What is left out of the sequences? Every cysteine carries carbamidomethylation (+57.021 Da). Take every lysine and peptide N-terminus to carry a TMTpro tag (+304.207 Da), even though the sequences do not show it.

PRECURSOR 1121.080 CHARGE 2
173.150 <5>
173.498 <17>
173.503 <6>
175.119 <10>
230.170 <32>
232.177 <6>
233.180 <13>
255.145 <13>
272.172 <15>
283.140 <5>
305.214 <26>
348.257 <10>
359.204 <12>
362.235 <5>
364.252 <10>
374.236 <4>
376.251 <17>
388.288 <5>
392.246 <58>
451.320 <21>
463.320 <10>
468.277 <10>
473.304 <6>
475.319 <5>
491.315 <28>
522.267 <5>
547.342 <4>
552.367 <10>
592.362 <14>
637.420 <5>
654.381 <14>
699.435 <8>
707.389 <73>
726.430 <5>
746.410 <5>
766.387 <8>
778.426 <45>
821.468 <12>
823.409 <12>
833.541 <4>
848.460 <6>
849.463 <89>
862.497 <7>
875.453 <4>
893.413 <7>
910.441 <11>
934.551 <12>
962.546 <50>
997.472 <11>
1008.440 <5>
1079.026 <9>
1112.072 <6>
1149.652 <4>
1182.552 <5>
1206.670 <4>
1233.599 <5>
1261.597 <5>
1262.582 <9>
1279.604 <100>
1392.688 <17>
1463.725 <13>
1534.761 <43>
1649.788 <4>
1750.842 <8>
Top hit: SVTDAALPGQSSGPFYSPR
Match probability: 99%
Competing matches: none in contention
Mods: only the fixed ones; Elemental formula: C93[13C]7H154N24[15N]2O32; Intensity explained: 75%; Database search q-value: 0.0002; Species: Rattus norvegicus; Measured neutral mass: 2240.145 Da; Stretches of unproven order: G9-Q10, P14-F15
Annotated peaks:
173.150 <5> (unassigned)
173.498 <17> (unassigned)
173.503 <6> (unassigned)
175.119 <10> (y1)
230.170 <32> (unassigned)
232.177 <6> (unassigned)
233.180 <13> (unassigned)
255.145 <13> (y2-NH3)
272.172 <15> (y2)
283.140 <5> (internal-PGQ)
305.214 <26> (cleaved tag)
348.257 <10> (unassigned)
359.204 <12> (y3)
362.235 <5> (unassigned)
364.252 <10> (a1)
374.236 <4> (unassigned)
376.251 <17> (unassigned)
388.288 <5> (unassigned)
392.246 <58> (b1)
451.320 <21> (unassigned)
463.320 <10> (a2)
468.277 <10> (unassigned)
473.304 <6> (b2-H2O)
475.319 <5> (unassigned)
491.315 <28> (b2)
522.267 <5> (y4)
547.342 <4> (unassigned)
552.367 <10> (unassigned)
592.362 <14> (b3)
637.420 <5> (unassigned)
654.381 <14> (unassigned)
699.435 <8> (unassigned)
707.389 <73> (b4)
726.430 <5> (unassigned)
746.410 <5> (unassigned)
766.387 <8> (y6)
778.426 <45> (b5)
821.468 <12> (a6)
823.409 <12> (y7)
833.541 <4> (unassigned)
848.460 <6> (unassigned)
849.463 <89> (b6)
862.497 <7> (unassigned)
875.453 <4> (unassigned)
893.413 <7> (y8-NH3)
910.441 <11> (y8)
934.551 <12> (a7)
962.546 <50> (b7)
997.472 <11> (y9)
1008.440 <5> (unassigned)
1079.026 <9> (unassigned)
1112.072 <6> (p-H2O++)
1149.652 <4> (unassigned)
1182.552 <5> (y11)
1206.670 <4> (unassigned)
1233.599 <5> (unassigned)
1261.597 <5> (y12-H2O)
1262.582 <9> (y12-NH3)
1279.604 <100> (y12)
1392.688 <17> (y13)
1463.725 <13> (y14)
1534.761 <43> (y15)
1649.788 <4> (y16)
1750.842 <8> (y17)
Probable second peptide in the scan: ANQQETEQFYFTK (2+, m/z 1121.59): y1 451.320, y2 552.367, y3 699.435, b4 746.410, y4 862.497, b5 875.453, b8 1233.599

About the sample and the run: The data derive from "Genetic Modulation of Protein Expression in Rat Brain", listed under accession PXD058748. The origin of the sample is Rattus norvegicus. Conditions of this sample: material: whole brain. Protein digestion was performed with trypsin. Setup: Orbitrap Fusion, HCD.